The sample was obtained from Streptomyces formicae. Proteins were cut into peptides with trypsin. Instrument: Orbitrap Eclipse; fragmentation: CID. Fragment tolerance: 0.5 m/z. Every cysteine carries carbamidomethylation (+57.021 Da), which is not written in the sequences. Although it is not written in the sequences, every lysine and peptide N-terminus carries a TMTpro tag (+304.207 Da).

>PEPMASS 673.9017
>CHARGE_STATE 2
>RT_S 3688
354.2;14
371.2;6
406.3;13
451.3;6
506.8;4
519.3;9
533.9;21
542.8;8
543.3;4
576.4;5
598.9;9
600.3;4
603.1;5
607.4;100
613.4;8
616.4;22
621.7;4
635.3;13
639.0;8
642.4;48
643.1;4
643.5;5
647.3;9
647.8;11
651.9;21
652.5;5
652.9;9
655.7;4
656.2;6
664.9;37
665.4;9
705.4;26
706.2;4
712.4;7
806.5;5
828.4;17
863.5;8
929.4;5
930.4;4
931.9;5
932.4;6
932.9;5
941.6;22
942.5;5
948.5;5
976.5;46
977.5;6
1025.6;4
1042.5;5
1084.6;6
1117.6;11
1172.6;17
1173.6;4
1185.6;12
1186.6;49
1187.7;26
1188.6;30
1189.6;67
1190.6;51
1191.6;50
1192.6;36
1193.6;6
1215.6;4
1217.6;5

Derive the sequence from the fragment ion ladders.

Precursor at m/z 673.9017 and 2+, hence neutral mass 1345.789 Da.

Beginning at water plus a proton (19.018), read the y ions from the C-terminus:
y(n) 371.2: +352.2 = a gap (residues unknown)
y(n) 642.4: +271.2 = perhaps D + R (order unknown)
y(n) 828.4: +186.0 = perhaps W, or A + D, or E + G, or S + V (order unknown)
y(n) 941.6: +113.2 = L/I
What remains between the final y ion and the whole peptide (MH+)? 405.2 = T with the terminal +304.21

Reading from the N-terminal end, the b series starts at a proton (1.007):
b1 406.3: +405.3 = T with the terminal +304.21
b2 519.3: +113.0 = L/I
b3 576.4: +57.1 = G
b4 705.4: +129.0 = E
b5 806.5: +101.1 = T
b6 863.5: +57.0 = G
b7 976.5: +113.0 = L/I
b9 1172.6: +196.1 = perhaps P + V (order unknown)
Mass difference, last b ion to MH+ minus H2O: 156.2 = R

Partial sequence: TLGETGL<196.1>R. I and L are not distinguished.

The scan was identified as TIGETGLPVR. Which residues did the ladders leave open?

- PV: calculated 196.121, observed 196.1
The peptide's calculated mass is 1345.789 Da.

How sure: 99%
Peak labels:
  354.2 y3-NH3
  371.2 y3
  406.3 b1
  519.3 b2
  576.4 b3
  642.4 y6
  664.9 p-H2O²⁺
  705.4 b4
  706.2 b4 iso1
  806.5 b5
  828.4 y8
  863.5 b6
  941.6 y9
  942.5 y9 iso1
  948.5 a7
  976.5 b7
  977.5 b7 iso1
  1172.6 b9
  1173.6 b9 iso1